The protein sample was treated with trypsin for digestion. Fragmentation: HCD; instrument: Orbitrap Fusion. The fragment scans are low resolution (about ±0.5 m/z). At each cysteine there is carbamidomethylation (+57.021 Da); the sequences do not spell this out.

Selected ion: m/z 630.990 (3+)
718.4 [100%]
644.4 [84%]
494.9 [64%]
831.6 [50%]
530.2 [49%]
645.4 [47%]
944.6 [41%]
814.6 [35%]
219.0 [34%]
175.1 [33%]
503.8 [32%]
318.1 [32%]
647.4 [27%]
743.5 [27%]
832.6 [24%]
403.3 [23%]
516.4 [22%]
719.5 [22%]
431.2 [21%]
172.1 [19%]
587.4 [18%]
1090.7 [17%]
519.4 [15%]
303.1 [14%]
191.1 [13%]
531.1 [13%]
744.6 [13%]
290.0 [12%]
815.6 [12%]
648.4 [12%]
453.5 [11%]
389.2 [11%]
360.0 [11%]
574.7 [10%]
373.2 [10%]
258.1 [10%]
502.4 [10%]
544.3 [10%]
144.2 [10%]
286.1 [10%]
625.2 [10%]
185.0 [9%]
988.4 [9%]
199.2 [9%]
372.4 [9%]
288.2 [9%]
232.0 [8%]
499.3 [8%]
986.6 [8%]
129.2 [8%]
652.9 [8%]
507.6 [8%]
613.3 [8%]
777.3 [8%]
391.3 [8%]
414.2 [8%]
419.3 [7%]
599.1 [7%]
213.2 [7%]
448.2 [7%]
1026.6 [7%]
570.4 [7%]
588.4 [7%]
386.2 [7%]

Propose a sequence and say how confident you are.
SPAYSAAEQTAAVGALLDR
Confidence in the match: confident
Other contenders: none found

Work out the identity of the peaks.
y1 175.1
b2 185.0
y7 2+ 372.4
y3-NH3 386.2
a4 391.3
y3 403.3
b4 419.3
b9 2+ 453.5
b10-H2O 2+ 494.9
y4-NH3 499.3
b10 2+ 503.8
y4 516.4
b11-H2O 2+ 530.2
y5-NH3 570.4
b12 2+ 574.7
y5 587.4
y5 isotope 588.4
precursor-H2O 3+ 625.2
y6 644.4
y6 isotope 645.4
b14 2+ 652.9
y7 743.5
y7 isotope 744.6
b8 777.3
y8 814.6
y8 isotope 815.6
y10 986.6